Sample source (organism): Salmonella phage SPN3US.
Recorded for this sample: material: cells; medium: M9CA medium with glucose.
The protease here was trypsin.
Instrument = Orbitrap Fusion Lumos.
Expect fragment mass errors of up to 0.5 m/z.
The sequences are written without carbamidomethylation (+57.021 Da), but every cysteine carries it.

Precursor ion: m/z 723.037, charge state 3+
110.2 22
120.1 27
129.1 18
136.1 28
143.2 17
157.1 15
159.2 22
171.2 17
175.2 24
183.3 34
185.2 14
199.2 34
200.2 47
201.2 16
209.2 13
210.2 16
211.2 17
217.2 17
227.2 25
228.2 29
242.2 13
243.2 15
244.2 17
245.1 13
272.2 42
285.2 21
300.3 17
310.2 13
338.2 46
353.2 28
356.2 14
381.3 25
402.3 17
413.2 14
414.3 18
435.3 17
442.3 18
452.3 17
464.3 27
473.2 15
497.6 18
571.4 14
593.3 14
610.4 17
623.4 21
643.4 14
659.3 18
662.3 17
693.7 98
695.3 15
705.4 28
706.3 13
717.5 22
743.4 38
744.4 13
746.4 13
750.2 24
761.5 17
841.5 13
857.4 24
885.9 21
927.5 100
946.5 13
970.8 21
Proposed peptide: QVGLAAEIPFFHNPEDQVR - 0.99
Mods: none
Elemental formula: C98H147N27O29
Explained intensity: 33%
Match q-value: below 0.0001
From protein: Uncharacterized protein (SPN3US_0061, G5DEF4)
Position in protein: 84-102
Peaks accounted for:
110.2 22 imm(H)
120.1 27 imm(F)
129.1 18 n/a
136.1 28 n/a
143.2 17 n/a
157.1 15 y1-H2O
159.2 22 n/a
171.2 17 n/a
175.2 24 y1
183.3 34 n/a
185.2 14 n/a
199.2 34 n/a
200.2 47 a2
201.2 16 n/a
209.2 13 n/a
210.2 16 n/a
211.2 17 n/a
217.2 17 n/a
227.2 25 n/a
228.2 29 b2
242.2 13 n/a
243.2 15 n/a
244.2 17 n/a
245.1 13 n/a
272.2 42 n/a
285.2 21 b3
300.3 17 n/a
310.2 13 n/a
338.2 46 n/a
353.2 28 n/a
356.2 14 n/a
381.3 25 b4-NH3 or y9 3+
402.3 17 y3
413.2 14 n/a
414.3 18 n/a
435.3 17 n/a
442.3 18 n/a
452.3 17 b5-NH3
464.3 27 n/a
473.2 15 n/a
497.6 18 n/a
571.4 14 y9 2+
593.3 14 n/a
610.4 17 n/a
623.4 21 n/a
643.4 14 n/a
659.3 18 n/a
662.3 17 n/a
693.7 98 y11 2+
695.3 15 n/a
705.4 28 n/a
706.3 13 n/a
717.5 22 n/a
743.4 38 y6
744.4 13 y6 M+1
746.4 13 n/a
750.2 24 y12 2+
761.5 17 b14 2+
841.5 13 n/a
857.4 24 y7
885.9 21 n/a
927.5 100 n/a
946.5 13 n/a
970.8 21 y17 2+